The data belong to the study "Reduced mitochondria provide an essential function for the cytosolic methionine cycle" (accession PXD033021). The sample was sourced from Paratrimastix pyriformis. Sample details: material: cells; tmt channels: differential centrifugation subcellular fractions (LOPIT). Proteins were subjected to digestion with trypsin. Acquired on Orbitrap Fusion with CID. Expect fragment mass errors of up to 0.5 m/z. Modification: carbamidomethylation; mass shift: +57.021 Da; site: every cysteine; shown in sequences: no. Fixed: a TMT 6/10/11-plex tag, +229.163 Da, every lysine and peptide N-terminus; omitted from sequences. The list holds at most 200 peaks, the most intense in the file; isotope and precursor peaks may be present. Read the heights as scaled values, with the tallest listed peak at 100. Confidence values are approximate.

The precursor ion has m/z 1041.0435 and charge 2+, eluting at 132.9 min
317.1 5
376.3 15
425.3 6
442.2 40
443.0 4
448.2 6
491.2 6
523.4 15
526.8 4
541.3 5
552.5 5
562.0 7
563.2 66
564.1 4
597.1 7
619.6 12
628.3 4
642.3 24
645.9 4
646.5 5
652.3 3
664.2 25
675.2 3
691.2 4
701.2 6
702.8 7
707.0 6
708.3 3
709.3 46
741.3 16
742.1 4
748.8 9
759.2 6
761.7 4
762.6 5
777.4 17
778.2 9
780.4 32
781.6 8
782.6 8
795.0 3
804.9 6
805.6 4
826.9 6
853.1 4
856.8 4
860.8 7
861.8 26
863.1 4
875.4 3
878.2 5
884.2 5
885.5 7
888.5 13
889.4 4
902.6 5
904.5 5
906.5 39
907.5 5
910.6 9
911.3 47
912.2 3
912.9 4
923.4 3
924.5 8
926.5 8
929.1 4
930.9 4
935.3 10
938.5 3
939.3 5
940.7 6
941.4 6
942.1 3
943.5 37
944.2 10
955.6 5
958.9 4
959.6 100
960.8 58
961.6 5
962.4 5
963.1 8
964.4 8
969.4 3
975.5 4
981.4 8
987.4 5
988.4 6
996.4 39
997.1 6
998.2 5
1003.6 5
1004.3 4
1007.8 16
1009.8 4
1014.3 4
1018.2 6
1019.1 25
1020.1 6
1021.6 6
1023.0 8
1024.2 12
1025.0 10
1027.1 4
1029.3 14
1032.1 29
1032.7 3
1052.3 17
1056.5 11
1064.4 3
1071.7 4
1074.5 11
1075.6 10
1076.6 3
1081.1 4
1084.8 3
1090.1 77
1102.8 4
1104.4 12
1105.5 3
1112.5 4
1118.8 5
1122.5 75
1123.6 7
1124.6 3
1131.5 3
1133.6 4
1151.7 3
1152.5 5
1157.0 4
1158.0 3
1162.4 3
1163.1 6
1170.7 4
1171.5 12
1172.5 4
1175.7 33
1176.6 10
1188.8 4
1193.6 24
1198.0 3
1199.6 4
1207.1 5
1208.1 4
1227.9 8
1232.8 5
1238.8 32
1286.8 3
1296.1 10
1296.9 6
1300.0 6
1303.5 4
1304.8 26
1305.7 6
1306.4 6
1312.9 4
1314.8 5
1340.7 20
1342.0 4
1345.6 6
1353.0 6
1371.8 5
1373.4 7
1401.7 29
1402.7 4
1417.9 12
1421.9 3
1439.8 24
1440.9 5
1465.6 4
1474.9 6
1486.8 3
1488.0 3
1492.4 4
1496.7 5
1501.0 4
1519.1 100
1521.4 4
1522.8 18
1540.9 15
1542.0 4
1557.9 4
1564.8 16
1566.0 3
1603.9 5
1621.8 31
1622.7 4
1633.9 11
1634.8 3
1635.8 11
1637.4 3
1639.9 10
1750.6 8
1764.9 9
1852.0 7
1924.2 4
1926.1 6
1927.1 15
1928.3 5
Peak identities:
* 442.2 = y4+
* 541.3 = y5+
* 642.3 = y6+
* 741.3 = y7+
* 959.6 = y9+
* 1074.5 = y10+
* 1175.7 = y11+
* 1304.8 = y12+
* 1417.9 = y13+
* 709.3 = y13++
* 1519.1 = y14+
* 1633.9 = y15+
* 1764.9 = y16+
* 317.1 = b1+
* 448.2 = b2+
* 563.2 = b3+
* 664.2 = b4+
* 777.4 = b5+
* 906.5 = b6+
* 1122.5 = b8+
* 1193.6 = b9+
* 1340.7 = b10+
* 1439.8 = b11+
* 1540.9 = b12+
* 1639.9 = b13+
* 425.3 = y4-NH3+
* 523.4 = y5-H2O+
* 1286.8 = y12-H2O+
* 1522.8 = b12-H2O+
* 1621.8 = b13-H2O+
* 888.5 = y8+ or b6-H2O+
* 1032.1 = precursor-H2O++
* 564.1 = b3+ M+1
* 778.2 = b5+ M+1
* 907.5 = b6+ M+1
* 960.8 = y9+ M+1
* 1123.6 = b8+ M+1
* 1176.6 = y11+ M+1
* 1305.7 = y12+ M+1
* 1440.9 = b11+ M+1
* 1542.0 = b12+ M+1
* 1622.7 = b13-H2O+ M+1
* 1634.8 = y15+ M+1
Top candidate: SMDTLETDAFVTVPIGR (confidence 0.99)
Mods: only the fixed ones; Precursor mass error: +0.5 ppm; Explained intensity: 45%; Bond coverage: 13 of 16; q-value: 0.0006; Termini: one end was not made by the enzyme; Residues the ladder does not order: P14-R17